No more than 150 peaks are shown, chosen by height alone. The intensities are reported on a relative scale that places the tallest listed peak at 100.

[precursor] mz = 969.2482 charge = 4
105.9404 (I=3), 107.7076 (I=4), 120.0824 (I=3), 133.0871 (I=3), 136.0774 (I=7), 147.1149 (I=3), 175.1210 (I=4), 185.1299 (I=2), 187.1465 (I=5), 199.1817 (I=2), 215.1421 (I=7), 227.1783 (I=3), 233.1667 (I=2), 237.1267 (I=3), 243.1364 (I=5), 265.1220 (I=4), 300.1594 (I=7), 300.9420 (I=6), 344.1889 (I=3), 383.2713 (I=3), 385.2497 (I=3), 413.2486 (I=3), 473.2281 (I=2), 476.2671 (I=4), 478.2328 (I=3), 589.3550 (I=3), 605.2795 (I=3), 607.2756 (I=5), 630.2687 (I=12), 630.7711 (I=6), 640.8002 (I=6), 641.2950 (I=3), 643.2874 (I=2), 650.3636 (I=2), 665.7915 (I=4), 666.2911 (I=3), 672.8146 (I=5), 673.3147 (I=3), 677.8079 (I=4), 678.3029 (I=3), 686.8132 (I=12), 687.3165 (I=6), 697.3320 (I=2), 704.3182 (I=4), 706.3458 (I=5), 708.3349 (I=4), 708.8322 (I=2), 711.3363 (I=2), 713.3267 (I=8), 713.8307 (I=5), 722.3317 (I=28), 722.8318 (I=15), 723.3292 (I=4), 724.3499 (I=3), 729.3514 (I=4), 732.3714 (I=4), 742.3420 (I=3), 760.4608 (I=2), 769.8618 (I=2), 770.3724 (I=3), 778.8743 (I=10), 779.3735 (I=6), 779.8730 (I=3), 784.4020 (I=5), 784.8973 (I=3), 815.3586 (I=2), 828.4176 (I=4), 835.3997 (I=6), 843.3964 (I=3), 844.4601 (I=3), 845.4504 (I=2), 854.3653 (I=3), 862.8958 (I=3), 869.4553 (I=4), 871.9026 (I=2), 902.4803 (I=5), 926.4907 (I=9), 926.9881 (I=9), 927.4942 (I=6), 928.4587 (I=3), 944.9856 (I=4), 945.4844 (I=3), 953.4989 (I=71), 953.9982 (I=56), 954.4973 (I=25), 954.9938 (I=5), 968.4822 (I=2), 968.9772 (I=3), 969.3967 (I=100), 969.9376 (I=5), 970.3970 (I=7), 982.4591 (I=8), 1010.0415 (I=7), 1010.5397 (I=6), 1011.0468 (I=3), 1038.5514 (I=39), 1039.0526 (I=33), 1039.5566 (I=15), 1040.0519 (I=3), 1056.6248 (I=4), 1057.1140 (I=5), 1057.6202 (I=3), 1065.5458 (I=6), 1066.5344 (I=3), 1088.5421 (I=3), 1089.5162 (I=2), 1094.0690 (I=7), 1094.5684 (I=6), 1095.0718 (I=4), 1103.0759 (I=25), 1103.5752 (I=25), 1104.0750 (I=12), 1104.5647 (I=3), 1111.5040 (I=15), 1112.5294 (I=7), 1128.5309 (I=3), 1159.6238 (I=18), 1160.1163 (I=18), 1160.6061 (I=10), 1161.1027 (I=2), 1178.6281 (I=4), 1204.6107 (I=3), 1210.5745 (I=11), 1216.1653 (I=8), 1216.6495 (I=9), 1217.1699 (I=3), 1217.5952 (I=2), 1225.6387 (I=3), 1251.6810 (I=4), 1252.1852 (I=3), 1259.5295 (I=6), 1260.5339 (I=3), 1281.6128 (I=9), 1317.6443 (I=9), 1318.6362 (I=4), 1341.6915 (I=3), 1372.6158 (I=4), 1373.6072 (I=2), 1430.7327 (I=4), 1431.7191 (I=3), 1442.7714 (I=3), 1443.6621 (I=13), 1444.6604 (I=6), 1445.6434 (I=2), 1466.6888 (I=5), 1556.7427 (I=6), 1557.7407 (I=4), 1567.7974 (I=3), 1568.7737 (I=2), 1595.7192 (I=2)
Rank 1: YTTAGESHGPEEIAIIEGIPAGLHITQEDINEELAR
Confidence: 0.90
Not ruled out: none
Molecular formula: C168H265N45O60 | Monoisotopic mass: 3872.9068 Da | Explained intensity: 60% | Cleavages seen: 16 of 35 | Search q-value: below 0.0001 | Species: Leuconostoc gelidum | Precursor neutral mass: 3872.964 Da
Annotation:
Y immonium: 136.0774
y1: 175.1210
int. IA: 185.1299
int. II-CO: 199.1817
int. II: 227.1783
a2: 237.1267
int. EI: 243.1364
b2: 265.1220
int. IEG: 300.1594
int. PAGLH: 476.2671
int. PAGLHI: 589.3550
b12++: 630.2687
b12++ isotope: 630.7711
b13-H2O++: 677.8079
b13++: 686.8132
b13++ isotope: 687.3165
b14-H2O++: 713.3267
b14-H2O++ isotope: 713.8307
b14++: 722.3317
b14++ isotope: 722.8318
b14++ 2nd isotope: 723.3292
b15-H2O++: 769.8618
b15++: 778.8743
b15++ isotope: 779.3735
b15++ 2nd isotope: 779.8730
y13++: 784.4020
y13++ isotope: 784.8973
y7: 844.4601
y15++: 869.4553
b18++: 928.4587
y17-NH3++: 944.9856
y17-NH3++ isotope: 945.4844
y17++: 953.4989
y17++ isotope: 953.9982
y17++ 2nd isotope: 954.4973
y17++ 3rd isotope: 954.9938
y18++: 1010.0415
y18++ isotope: 1010.5397
y18++ 2nd isotope: 1011.0468
y19++: 1038.5514
y19++ isotope: 1039.0526
y19++ 2nd isotope: 1039.5566
y19++ 3rd isotope: 1040.0519
y9: 1088.5421
y20-H2O++: 1094.0690
y20-H2O++ isotope: 1094.5684
y20-H2O++ 2nd isotope: 1095.0718
y20++: 1103.0759
y20++ isotope: 1103.5752
y20++ 2nd isotope: 1104.0750
y21++: 1159.6238
y21++ isotope: 1160.1163
y22++: 1216.1653
y23++: 1251.6810
y23++ isotope: 1252.1852
b12: 1259.5295
b12 isotope: 1260.5339
y11: 1317.6443
y11 isotope: 1318.6362
b13: 1372.6158
y12: 1430.7327
b14: 1443.6621
b14 isotope: 1444.6604
b15: 1556.7427
b15 isotope: 1557.7407
y13: 1567.7974
Probable second peptide in the scan: TLEEGQAVEFEVETSDR, charge 2, m/z 969.96; its peaks: b2 215.1421, b3 344.1889, b4 473.2281, y4 478.2328, y5 607.2756, y6 706.3458, b7 729.3514, b8 828.4176, y8 982.4591, y9 1111.5040, y10 1210.5745, y11 1281.6128, y13 1466.6888

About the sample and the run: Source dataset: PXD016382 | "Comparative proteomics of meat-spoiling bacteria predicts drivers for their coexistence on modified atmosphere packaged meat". Sample conditions: material: bacterial cells; medium: meat simulation medium; time: exponential growth phase. Digestion: trypsin. Instrument: Q Exactive HF-X (fragmentation by HCD).